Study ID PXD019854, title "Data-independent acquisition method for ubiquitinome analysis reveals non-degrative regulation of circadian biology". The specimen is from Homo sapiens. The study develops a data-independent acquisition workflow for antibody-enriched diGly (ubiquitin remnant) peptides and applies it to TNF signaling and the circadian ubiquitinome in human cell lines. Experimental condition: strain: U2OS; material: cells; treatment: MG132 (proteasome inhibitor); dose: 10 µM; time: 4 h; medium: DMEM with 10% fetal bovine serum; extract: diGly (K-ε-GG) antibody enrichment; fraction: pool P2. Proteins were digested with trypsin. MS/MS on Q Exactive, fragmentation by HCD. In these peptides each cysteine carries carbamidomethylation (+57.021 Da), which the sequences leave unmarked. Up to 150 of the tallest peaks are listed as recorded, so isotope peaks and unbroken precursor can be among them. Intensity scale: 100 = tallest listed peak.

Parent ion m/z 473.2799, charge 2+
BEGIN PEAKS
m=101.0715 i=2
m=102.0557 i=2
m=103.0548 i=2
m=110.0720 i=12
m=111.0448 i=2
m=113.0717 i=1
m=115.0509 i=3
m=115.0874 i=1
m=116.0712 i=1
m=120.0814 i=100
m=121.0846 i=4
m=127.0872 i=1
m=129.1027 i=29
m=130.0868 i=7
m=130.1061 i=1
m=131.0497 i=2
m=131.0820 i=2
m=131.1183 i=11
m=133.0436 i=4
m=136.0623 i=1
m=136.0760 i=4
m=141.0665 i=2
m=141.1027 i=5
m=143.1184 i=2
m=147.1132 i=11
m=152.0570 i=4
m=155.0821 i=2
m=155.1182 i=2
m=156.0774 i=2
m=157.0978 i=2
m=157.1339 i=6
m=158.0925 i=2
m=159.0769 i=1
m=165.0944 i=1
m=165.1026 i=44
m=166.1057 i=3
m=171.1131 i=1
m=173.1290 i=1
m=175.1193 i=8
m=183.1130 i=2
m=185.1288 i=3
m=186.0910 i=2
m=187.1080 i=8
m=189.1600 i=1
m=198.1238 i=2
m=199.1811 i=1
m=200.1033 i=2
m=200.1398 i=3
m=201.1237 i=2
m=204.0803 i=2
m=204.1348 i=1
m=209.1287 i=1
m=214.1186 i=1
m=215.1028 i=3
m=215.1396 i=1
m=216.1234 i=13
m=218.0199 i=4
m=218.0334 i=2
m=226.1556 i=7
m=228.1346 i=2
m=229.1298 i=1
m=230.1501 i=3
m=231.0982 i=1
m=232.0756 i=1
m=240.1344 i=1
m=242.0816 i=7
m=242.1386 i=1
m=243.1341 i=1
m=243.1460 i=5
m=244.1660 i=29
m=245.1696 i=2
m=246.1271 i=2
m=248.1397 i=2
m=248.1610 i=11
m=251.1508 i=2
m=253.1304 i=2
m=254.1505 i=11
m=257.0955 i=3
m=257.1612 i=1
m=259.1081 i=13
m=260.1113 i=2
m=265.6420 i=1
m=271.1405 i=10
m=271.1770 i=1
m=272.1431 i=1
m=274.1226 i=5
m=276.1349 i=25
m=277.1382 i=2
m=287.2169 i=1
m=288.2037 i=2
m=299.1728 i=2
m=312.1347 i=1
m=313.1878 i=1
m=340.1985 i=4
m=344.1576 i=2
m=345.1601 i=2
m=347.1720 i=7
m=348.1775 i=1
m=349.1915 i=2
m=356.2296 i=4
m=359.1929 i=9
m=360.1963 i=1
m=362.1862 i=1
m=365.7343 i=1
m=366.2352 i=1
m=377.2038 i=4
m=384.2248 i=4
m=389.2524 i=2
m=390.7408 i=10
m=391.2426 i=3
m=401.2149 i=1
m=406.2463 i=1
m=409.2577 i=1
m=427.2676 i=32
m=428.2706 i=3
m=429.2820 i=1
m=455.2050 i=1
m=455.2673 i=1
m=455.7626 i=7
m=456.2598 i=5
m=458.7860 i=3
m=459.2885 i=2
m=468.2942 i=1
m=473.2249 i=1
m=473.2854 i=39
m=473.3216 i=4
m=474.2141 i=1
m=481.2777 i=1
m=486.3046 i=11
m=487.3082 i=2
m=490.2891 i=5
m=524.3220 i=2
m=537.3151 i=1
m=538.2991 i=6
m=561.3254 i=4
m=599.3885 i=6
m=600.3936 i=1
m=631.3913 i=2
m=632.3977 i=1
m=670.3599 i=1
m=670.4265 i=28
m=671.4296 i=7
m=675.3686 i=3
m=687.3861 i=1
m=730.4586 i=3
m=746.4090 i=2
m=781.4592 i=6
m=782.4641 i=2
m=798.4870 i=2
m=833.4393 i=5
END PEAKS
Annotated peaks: y1 (147.1132), y2 (244.1660), y3 (486.3046), y4 (599.3885), y5 (670.4265), y6 (798.4870), b2 (276.1349), b3 (347.1720), y1-H2O (129.1027), y1-NH3 (130.0868), y2-H2O (226.1556), y3-H2O (468.2942), y6-NH3 (781.4592), b2-NH3 (259.1081), a2 (248.1397), int. QAL (313.1878), int. ALK[+114.0429] (427.2676), int. ALK[+114.0429]P (524.3220), Q immonium (101.0715), F immonium (120.0814), F immonium 13C (121.0846), y1-H2O 13C (130.1061), y2 13C (245.1696), b2-NH3 13C (260.1113), b2 13C (277.1382), b3 13C (348.1775), int. ALK[+114.0429] 13C (428.2706), y3 13C (487.3082), y4 13C (600.3936), y5 13C (671.4296), y6-NH3 13C (782.4641)
Rank 1: FQALK[+114.0429]PK (99%)
Modified residues: a diglycine remnant of ubiquitin on K5
Formula: C44H72N12O11
Matched intensity: 45%
Backbone bonds with an ion: 6 of 6
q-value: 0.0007
Species: Homo sapiens
Precursor neutral mass: 944.545 Da